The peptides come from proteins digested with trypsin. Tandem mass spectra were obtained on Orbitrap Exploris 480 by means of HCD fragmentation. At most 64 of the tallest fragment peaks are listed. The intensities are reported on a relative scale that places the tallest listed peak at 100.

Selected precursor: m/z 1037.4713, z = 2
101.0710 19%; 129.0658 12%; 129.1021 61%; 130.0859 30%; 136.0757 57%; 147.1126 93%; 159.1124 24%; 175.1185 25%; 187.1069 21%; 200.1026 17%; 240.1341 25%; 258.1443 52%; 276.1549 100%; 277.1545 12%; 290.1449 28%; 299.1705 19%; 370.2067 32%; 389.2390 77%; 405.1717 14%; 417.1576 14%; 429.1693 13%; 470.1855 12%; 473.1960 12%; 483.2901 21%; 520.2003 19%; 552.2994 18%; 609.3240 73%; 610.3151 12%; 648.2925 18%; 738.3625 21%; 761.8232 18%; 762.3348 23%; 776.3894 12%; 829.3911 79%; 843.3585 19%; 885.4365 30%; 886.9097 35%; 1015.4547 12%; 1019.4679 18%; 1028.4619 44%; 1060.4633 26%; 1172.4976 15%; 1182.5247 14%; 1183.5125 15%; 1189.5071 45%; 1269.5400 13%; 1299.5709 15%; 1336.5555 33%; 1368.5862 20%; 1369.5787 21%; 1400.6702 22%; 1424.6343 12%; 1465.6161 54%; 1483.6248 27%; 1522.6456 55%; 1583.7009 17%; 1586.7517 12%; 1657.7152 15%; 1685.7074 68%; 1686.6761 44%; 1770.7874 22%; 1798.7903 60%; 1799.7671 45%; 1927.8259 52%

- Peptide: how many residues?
  17 residues.

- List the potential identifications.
  SVDDAWTREEFEGYLEK (99%)

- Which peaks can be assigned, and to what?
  {"y1-H2O": 129.1021, "y1-NH3": 130.0859, "immonium Y": 136.0757, "y1": 147.1126, "a2": 159.1124, "b2": 187.1069, "y2-H2O": 258.1443, "y2": 276.1549, "int(YL)": 277.1545, "y3": 389.2390, "b4": 417.1576, "b5-H2O": 470.1855, "y4": 552.2994, "y5": 609.3240, "y6": 738.3625, "b13++": 761.8232, "y13++": 829.3911, "b14++": 843.3585, "y7": 885.4365, "y14++": 886.9097, "prec-H2O++": 1028.4619, "b9": 1060.4633, "b10-NH3": 1172.4976, "b10": 1189.5071, "y11": 1400.6702, "b12": 1465.6161, "b13": 1522.6456, "y12": 1586.7517, "a14": 1657.7152, "b14": 1685.7074, "a15": 1770.7874, "b15": 1798.7903, "b16": 1927.8259}
Further peaks fit a co-eluting peptide: LGQAIYEAQQAEGGAAGDASAESGDNVVDADYEEIKDDDR [z=4] - y1 175.1185, y2 290.1449, b3 299.1705, b4 370.2067, y3 405.1717, b5 483.2901, y4 520.2003, y5 648.2925, y8 1019.4679, y9 1182.5247, y11 1368.5862, y12 1483.6248